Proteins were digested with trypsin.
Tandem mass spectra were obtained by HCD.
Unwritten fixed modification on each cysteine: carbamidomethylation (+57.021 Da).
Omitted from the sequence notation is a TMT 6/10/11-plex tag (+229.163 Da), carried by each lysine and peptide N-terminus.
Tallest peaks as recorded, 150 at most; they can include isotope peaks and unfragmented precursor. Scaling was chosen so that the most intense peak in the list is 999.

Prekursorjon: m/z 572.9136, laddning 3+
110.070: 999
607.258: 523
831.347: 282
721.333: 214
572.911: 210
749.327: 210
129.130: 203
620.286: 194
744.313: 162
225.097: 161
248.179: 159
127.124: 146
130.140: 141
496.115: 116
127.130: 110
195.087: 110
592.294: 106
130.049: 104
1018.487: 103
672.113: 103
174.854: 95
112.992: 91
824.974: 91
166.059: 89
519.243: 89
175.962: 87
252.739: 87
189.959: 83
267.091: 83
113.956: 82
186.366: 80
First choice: ETCEHSHGQCSR (prob. 0.90)
PTMs: only the fixed ones
Molecular formula: C63[13C]4H106N23[15N]O25S2
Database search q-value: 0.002
Observed mass: 1715.719 Da
Marked peaks: 607.258 (y5), 744.313 (y6), 831.347 (y7), 620.286 (b3), 749.327 (b4), 592.294 (a3), 721.333 (a4), 572.911 (p+++), 195.087 (int(HG)), 225.097 (int(HS)), 110.070 (Imm-H), 127.124 (reporter), 127.130 (reporter), 129.130 (reporter), 130.140 (reporter)